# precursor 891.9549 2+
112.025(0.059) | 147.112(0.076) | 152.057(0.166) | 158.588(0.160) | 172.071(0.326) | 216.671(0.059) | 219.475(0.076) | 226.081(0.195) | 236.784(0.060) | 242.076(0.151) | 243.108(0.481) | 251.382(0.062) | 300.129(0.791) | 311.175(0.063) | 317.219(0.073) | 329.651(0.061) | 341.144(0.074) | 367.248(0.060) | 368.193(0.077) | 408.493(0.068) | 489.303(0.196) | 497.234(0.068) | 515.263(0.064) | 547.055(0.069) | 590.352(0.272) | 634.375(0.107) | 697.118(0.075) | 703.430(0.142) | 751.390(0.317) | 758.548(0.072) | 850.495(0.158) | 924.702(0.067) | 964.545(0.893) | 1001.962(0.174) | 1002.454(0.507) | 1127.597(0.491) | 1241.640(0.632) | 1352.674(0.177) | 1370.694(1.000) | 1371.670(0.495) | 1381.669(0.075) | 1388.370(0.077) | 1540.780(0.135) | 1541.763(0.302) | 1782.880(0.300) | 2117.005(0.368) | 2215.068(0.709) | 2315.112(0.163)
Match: NGAGIENYNFITTAGLK (prob. 0.99)
Molecular formula: C79H123N21O26
Monoisotopic mass: 1781.8948 Da
Precursor error: +0.2 ppm
Explained intensity: 54%
Species: Escherichia coli
Residues whose order the peaks leave open: N1-G2, T13-A14, G15-L16
Peaks accounted for: {"147.112": "y1", "172.071": "b2", "226.081": "b3-NH3", "243.108": "b3", "300.129": "b4", "317.219": "y3", "489.303": "y5", "590.352": "y6", "703.430": "y7", "850.495": "y8", "964.545": "y9", "1127.597": "y10", "1241.640": "y11", "1352.674": "y12-H2O", "1370.694": "y12", "1540.780": "y14"}

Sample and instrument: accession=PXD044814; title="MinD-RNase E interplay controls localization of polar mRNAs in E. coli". This sample is of Escherichia coli origin. Sample conditions: strain: chi1488 (minicell-producing); material: minicells (cell poles); extract: anti-GFP pull-down of MS2-GFP-bound RNA, on-bead tryptic digest. The proteins were cleaved with trypsin. Instrument of acquisition: Q Exactive Plus. These are deconvoluted peaks, so an ion of higher charge, the precursor included, can appear at its 1+ m/z.